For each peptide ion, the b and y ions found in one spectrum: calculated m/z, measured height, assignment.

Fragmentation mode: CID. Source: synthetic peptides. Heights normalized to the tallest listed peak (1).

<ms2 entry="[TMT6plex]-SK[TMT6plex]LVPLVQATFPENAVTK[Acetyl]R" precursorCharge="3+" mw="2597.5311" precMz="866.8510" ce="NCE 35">
<mz_array>337.734 345.224 394.276 430.235 443.810 446.272 478.762 492.336 545.341 548.878 552.296 598.413 602.820 616.378 662.442 674.460 697.960 702.367 730.421 748.484 751.902 787.544 808.444 822.018 856.970 859.463 886.613 906.504 935.066 956.516 983.665 992.088 1027.606 1077.140 1096.749 1103.584 1127.664 1195.818 1204.632 1212.717 1275.669 1323.876 1394.914 1403.728 1495.961 1502.796 1643.030 1712.933</mz_array>
<intensity_array>0.02 0.02 0.04 0.02 0.23 0.05 0.08 0.03 0.04 0.17 0.04 0.34 0.01 0.03 0.35 0.01 0.37 0.02 0.06 0.39 0.01 0.04 0.07 0.23 0.02 0.03 0.18 0.01 0.04 1.00 0.01 0.01 0.09 0.09 0.05 0.22 0.03 0.08 0.24 0.03 0.10 0.04 0.03 0.06 0.02 0.02 0.03 0.04</intensity_array>
<ion>"b2^2" "y2" "b3^2" "y7^2" "b4^2" "y3" "y8^2" "b5^2" "y4" "b6^2" "y9^2" "b7^2" "y10^2" "y5" "b8^2" "b2" "b9^2" "y12^2" "y6" "b10^2" "y13^2" "b3" "y14^2" "b11^2" "y15^2" "y7" "b4" "y16^2" "b13^2" "y8" "b5" "b14^2" "b15^2" "b16^2" "b6" "y9" "b17^2" "b7" "y10" "b18^2" "y11" "b8" "b9" "y12" "b10" "y13" "b11" "y15"</ion>
</ms2>

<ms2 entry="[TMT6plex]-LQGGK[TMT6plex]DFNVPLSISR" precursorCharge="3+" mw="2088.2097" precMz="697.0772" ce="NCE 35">
<mz_array>231.637 262.151 343.254 443.261 462.267 471.313 529.324 574.309 575.351 585.356 602.858 659.880 672.404 709.414 752.938 757.940 771.472 781.449 809.959 814.482 857.998 873.989 885.515 914.540 958.056 1032.584 1057.641 1147.611 1417.820</mz_array>
<intensity_array>0.01 0.01 0.08 0.02 0.03 0.10 1.00 0.02 0.02 0.01 0.09 0.35 0.33 0.26 0.02 0.03 0.06 0.05 0.09 0.12 0.14 0.13 0.05 0.04 0.21 0.32 0.02 0.03 0.02</intensity_array>
<ion>"y4^2" "y2" "b1" "y8^2" "y4" "b2" "b6^2" "y10^2" "y5" "b4" "b7^2" "b8^2" "y6" "b9^2" "y11^2" "b10^2" "y7" "y12^2" "y13^2" "b11^2" "b12^2" "y14^2" "y8" "b13^2" "b14^2" "y9" "b6" "y10" "b9"</ion>
</ms2>

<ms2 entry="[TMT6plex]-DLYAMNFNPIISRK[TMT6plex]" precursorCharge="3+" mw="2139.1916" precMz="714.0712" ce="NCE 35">
<mz_array>345.197 366.750 376.276 458.281 471.819 528.840 532.377 602.374 619.409 621.345 659.396 692.382 724.916 732.493 760.434 823.422 841.966 845.577 882.969 898.508 937.465 942.630 1056.673 1084.533 1198.576 1203.741 1317.784 1448.824 1521.797</mz_array>
<intensity_array>0.54 0.02 0.35 0.28 0.24 0.09 0.02 0.50 0.17 0.46 0.11 0.65 0.15 0.15 0.67 0.35 0.41 0.09 0.11 1.00 0.50 0.57 0.17 0.17 0.33 0.07 0.07 0.02 0.02</intensity_array>
<ion>"b1" "y4^2" "y1" "b2" "y6^2" "y7^2" "y2" "y8^2" "y3" "b3" "y9^2" "b4" "y10^2" "y4" "y11^2" "b5" "y12^2" "y5" "b13^2" "y13^2" "b6" "y6" "y7" "b7" "b8" "y8" "y9" "y10" "b11"</ion>
</ms2>

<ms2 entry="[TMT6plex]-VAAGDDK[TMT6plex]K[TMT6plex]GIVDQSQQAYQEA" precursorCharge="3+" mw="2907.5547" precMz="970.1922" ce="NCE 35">
<mz_array>329.239 347.156 400.276 471.313 510.219 528.334 558.327 643.361 709.315 736.956 758.388 765.466 822.008 837.374 871.543 924.406 929.056 993.085 1036.601 1052.464 1076.094 1100.631 1115.646 1133.608 1164.660 1167.491 1191.121 1200.178 1255.150 1281.710 1290.669</mz_array>
<intensity_array>0.05 0.01 0.02 0.02 0.01 0.01 0.01 0.16 0.02 0.09 0.23 0.05 0.17 0.05 0.22 0.02 1.00 0.13 0.07 0.05 0.24 0.15 0.01 0.17 0.20 0.02 0.04 0.24 0.04 0.22 0.07</intensity_array>
<ion>"b1" "y3" "b2" "b3" "y4" "b4" "b7^2" "b5" "y6" "b8^2" "b6" "b9^2" "b10^2" "y7" "b11^2" "y8" "b12^2" "b13^2" "b14^2" "y9" "y15^2" "b15^2" "b7" "y16^2" "b16^2" "y10" "y17^2" "b17^2" "y19^2" "b18^2" "y20^2"</ion>
</ms2>

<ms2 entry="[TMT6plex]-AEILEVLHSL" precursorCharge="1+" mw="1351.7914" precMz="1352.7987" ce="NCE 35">
<mz_array>430.250 543.334 656.418 785.461 810.472 884.529 923.556 997.613 1052.599 1134.672 1221.704</mz_array>
<intensity_array>0.05 0.09 0.13 0.52 0.02 0.87 0.02 1.00 0.02 0.47 0.45</intensity_array>
<ion>"b2" "b3" "b4" "b5" "y7" "b6" "y8" "b7" "y9" "b8" "b9"</ion>
</ms2>

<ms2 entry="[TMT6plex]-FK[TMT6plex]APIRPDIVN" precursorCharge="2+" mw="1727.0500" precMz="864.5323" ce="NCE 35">
<mz_array>345.213 377.239 460.240 586.389 634.916 676.417 692.429 713.394 734.497 748.971 798.505 805.534 826.478 923.531 994.568 1015.670 1171.772 1351.826 1383.851</mz_array>
<intensity_array>0.03 0.01 0.02 0.09 0.03 0.05 1.00 0.03 0.09 0.13 0.30 0.09 0.03 0.04 0.04 0.04 0.01 0.01 0.02</intensity_array>
<ion>"y3" "b1" "y4" "b6^2" "b7^2" "y10^2" "b8^2" "y6" "b2" "b9^2" "b10^2" "b3" "y7" "y8" "y9" "b5" "b6" "y10" "b8"</ion>
</ms2>

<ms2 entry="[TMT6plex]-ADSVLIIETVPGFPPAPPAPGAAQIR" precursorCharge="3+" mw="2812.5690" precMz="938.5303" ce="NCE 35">
<mz_array>301.207 440.754 487.299 489.280 503.266 558.336 573.325 602.335 615.357 621.851 695.385 712.410 715.419 723.896 772.423 783.447 821.957 828.503 872.481 880.500 941.587 977.553 993.544 1048.590 1070.630 1106.628 1145.643 1156.162 1171.677 1199.678 1242.695 1270.746 1367.798 1389.764 1424.820 1446.785 1543.838 1571.888 1837.031</mz_array>
<intensity_array>0.02 0.01 0.03 0.24 0.01 0.06 0.02 0.08 0.03 0.47 0.04 0.24 0.16 0.02 1.00 0.08 0.04 0.36 0.08 0.10 0.03 0.25 0.06 0.04 0.11 0.07 0.08 0.04 0.06 0.06 0.91 0.40 0.02 0.04 0.03 0.03 0.44 0.30 0.09</intensity_array>
<ion>"b1" "y9^2" "y4" "y10^2" "b3" "y5" "y12^2" "b4" "y6" "y13^2" "y14^2" "y7" "b5" "y15^2" "y16^2" "y8" "y17^2" "b6" "y18^2" "y9" "b7" "y10" "y20^2" "y11" "b8" "y22^2" "y12" "y23^2" "b9" "y24^2" "y13" "b10" "b11" "y14" "b12" "y15" "y16" "b13" "b16"</ion>
</ms2>

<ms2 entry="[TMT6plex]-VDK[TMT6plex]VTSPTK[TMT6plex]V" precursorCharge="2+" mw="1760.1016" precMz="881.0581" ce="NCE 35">
<mz_array>329.239 444.266 475.344 501.323 544.839 576.392 643.890 659.429 673.445 716.942 760.477 801.523 822.519 861.524 900.592 960.593 1001.640 1088.672 1286.772 1317.851 1432.878</mz_array>
<intensity_array>0.04 0.29 0.08 0.01 0.01 0.02 0.04 1.00 0.43 0.11 0.26 0.35 0.50 0.33 0.18 0.15 0.12 0.20 0.05 0.29 0.10</intensity_array>
<ion>"b1" "b2" "y2" "b5^2" "b6^2" "y3" "b8^2" "y8^2" "y4" "y9^2" "y5" "b3" "b9^2" "y6" "b4" "y7" "b5" "b6" "b8" "y8" "y9"</ion>
</ms2>

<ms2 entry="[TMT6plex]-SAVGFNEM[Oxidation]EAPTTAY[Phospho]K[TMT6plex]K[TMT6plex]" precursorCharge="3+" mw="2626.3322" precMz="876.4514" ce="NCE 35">
<mz_array>317.202 376.276 388.239 487.308 488.785 524.304 544.329 574.828 625.352 673.878 691.398 709.396 733.534 773.918 805.441 847.435 911.957 934.483 968.978 976.563 1042.512 1047.600 1071.023 1081.519 1120.557 1126.539 1148.648 1156.076 1210.561 1249.696 1281.598 1346.749 1417.786 1479.699</mz_array>
<intensity_array>0.03 0.10 0.10 0.18 0.10 0.06 0.06 0.16 0.16 1.00 0.12 0.46 0.04 0.05 0.15 0.16 0.03 0.24 0.03 0.10 0.04 0.08 0.17 0.06 0.04 0.12 0.06 0.06 0.19 0.07 0.39 0.20 0.02 0.03</intensity_array>
<ion>"b1" "y1" "b2" "b3" "y3^2" "y4^2" "b4" "y5^2" "y6^2" "y7^2" "b5" "y8^2" "y2" "y9^2" "b6" "y10^2" "y11^2" "b7" "y12^2" "y3" "y13^2" "y4" "y14^2" "b8" "y15^2" "b16^2" "y5" "y16^2" "b9" "y6" "b10" "y7" "y8" "b12"</ion>
</ms2>

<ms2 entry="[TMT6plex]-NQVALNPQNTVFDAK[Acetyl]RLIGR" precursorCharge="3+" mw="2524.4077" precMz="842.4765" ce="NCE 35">
<mz_array>307.708 344.213 345.224 392.761 428.280 458.309 472.272 485.793 559.327 571.340 608.862 614.410 642.377 659.385 716.407 755.461 780.436 784.515 828.963 855.552 869.504 885.984 942.526 956.510 970.579 978.045 1027.579 1034.561 1091.103 1091.608 1094.616 1117.648 1147.645 1176.155 1216.716 1309.706 1408.775 1431.807 1670.870</mz_array>
<intensity_array>0.01 0.12 0.05 0.02 1.00 0.09 0.22 0.05 0.04 0.22 0.04 0.02 0.27 0.04 0.04 0.26 0.03 0.01 0.27 0.17 0.64 0.18 0.22 0.02 0.04 0.52 0.33 0.12 0.06 0.31 0.05 0.03 0.10 0.22 0.02 0.02 0.02 0.01 0.19</intensity_array>
<ion>"y5^2" "b1" "y3" "y6^2" "y7^2" "y4" "b2" "y8^2" "y9^2" "b3" "y10^2" "y5" "b4" "y11^2" "y12^2" "b5" "y13^2" "y6" "y14^2" "y7" "b6" "y15^2" "y16^2" "b15^2" "y8" "y17^2" "y18^2" "b16^2" "b17^2" "y19^2" "b8" "y9" "b18^2" "b19^2" "y10" "b10" "b11" "y12" "b13"</ion>
</ms2>

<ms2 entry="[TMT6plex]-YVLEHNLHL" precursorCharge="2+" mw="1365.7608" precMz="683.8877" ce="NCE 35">
<mz_array>269.161 382.245 393.234 436.247 492.302 493.269 496.288 549.811 605.386 618.340 633.347 734.429 762.389 871.488 875.473 974.542 985.530 1098.615</mz_array>
<intensity_array>0.26 0.06 0.05 0.11 0.07 0.75 0.07 0.81 0.14 1.00 0.15 0.30 0.03 0.17 0.04 0.05 0.28 0.78</intensity_array>
<ion>"y2" "y3" "b1" "b5^2" "b2" "b6^2" "y4" "b7^2" "b3" "b8^2" "y5" "b4" "y6" "b5" "y7" "y8" "b6" "b7"</ion>
</ms2>

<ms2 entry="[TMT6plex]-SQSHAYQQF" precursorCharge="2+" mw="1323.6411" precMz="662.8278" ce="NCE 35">
<mz_array>294.145 317.202 335.180 370.698 422.203 445.261 452.230 504.730 516.259 532.293 580.288 585.267 669.352 740.389 793.363 880.395 903.452 1031.511</mz_array>
<intensity_array>0.09 0.01 0.07 0.21 0.04 0.04 0.23 0.01 0.74 0.09 1.00 0.07 0.13 0.36 0.03 0.02 0.43 0.29</intensity_array>
<ion>"y2" "b1" "b4^2" "b5^2" "y3" "b2" "b6^2" "y8^2" "b7^2" "b3" "b8^2" "y4" "b4" "b5" "y6" "y7" "b6" "b7"</ion>
</ms2>

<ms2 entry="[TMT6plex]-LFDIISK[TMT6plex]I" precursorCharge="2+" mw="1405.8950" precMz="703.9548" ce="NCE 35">
<mz_array>343.254 489.360 490.323 532.831 576.392 605.350 638.407 689.476 718.434 802.560 831.518 917.587 918.550 1064.655</mz_array>
<intensity_array>0.20 0.08 0.12 0.02 0.29 1.00 0.57 0.32 0.14 0.71 0.16 0.17 0.12 0.26</intensity_array>
<ion>"b1" "y2" "b2" "y7^2" "y3" "b3" "b7^2" "y4" "b4" "y5" "b5" "y6" "b6" "y7"</ion>
</ms2>